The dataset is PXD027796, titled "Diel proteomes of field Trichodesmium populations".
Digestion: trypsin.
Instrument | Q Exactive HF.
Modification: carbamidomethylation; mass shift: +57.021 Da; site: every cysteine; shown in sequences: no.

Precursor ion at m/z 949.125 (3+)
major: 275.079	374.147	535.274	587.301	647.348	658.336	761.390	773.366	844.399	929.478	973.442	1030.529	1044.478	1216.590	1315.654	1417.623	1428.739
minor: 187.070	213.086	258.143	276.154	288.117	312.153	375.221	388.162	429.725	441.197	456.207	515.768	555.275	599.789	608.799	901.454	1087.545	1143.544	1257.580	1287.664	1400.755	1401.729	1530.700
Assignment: no confident match
Neutral mass: 2844.353 Da